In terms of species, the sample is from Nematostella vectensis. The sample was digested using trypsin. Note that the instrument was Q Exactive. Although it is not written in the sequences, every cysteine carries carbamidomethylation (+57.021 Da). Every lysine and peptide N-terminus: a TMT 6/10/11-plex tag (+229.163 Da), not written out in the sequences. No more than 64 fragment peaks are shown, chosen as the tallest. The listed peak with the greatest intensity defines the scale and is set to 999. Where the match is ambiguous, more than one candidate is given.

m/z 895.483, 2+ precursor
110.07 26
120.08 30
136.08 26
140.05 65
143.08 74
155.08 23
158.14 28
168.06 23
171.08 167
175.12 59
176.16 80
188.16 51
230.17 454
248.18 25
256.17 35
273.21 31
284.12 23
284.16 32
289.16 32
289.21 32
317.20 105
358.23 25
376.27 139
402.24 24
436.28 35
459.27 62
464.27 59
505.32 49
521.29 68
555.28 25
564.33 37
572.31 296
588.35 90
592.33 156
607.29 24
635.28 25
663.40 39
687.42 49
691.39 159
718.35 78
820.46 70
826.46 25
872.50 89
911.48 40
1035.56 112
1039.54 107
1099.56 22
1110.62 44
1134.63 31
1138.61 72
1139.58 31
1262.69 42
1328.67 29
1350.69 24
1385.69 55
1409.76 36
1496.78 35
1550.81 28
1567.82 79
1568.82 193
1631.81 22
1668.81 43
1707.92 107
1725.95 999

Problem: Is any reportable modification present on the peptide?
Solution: Yes. What should be reported: oxidation on M10.

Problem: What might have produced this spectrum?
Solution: SFGAVYGQVM(ox)EK, 99%

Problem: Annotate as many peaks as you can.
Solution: 376.27 y1, 505.32 y2, 1099.56 y7, 317.20 b1, 464.27 b2, 521.29 b3, 592.33 b4, 691.39 b5, 911.48 b7, 1039.54 b8, 1138.61 b9, 588.35 y3-CH4SO, 687.42 y4-CH4SO, 872.50 y6-CH4SO, 1035.56 y7-CH4SO, 1134.63 y8-CH4SO, 1262.69 y10-CH4SO, 1409.76 y11-CH4SO, 1350.69 b11-CH4SO, 289.21 a1, 436.28 a2, 564.33 a4, 663.40 a5, 1110.62 a9, 120.08 imm(F), 136.08 imm(Y), 230.17 tag ion

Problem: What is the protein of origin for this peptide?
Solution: Voltage-dependent calcium channel alpha-2/delta subunit conserved region domain-containing protein (NEMVEDRAFT_v1g199711, A7RNH2), residues 461 to 472.